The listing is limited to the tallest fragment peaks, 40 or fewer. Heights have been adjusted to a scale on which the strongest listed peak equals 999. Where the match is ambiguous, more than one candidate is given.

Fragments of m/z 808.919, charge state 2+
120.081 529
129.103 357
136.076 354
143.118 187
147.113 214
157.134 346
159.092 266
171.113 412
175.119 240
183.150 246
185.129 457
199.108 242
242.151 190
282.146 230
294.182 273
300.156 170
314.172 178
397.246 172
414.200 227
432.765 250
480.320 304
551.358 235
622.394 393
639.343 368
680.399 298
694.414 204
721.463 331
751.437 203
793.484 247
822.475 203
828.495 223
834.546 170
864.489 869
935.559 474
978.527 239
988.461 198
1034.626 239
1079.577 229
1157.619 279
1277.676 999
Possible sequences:
* TGMGIDDVLQAIVER [uncertain, 60%]
* AIDNM[Oxidation]AKDLEGKAPK [outside chance, 10%]
The evidence is split between these peptides.
Peak assignments for the leading candidate:
- y10, 1157.619
- y1, 175.119
- y7, 828.495
Likely interfering peptide: IAEPIGLVAAVIPTTNPTSTAIFK (3+), giving y1 147.113, b2 185.129, y2 294.182, b3 314.172, b7 694.414, b8 793.484, b10 935.559, y9 978.527, b11 1034.626, y10 1079.577, y12 1277.676

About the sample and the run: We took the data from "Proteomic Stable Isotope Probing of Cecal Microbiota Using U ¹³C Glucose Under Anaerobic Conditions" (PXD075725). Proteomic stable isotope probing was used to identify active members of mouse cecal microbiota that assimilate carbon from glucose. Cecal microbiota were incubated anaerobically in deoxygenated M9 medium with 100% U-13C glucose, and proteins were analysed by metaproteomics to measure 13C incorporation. Recorded for this sample: organism: mouse cecal microbiota; treatment: 100% U-13C glucose labelling; medium: deoxygenated M9 medium with 0.3 g/L sodium thioglycolate; setting: anaerobic incubation. Digestion was done with trypsin. Recorded with HCD fragmentation (instrument: Orbitrap Fusion Lumos).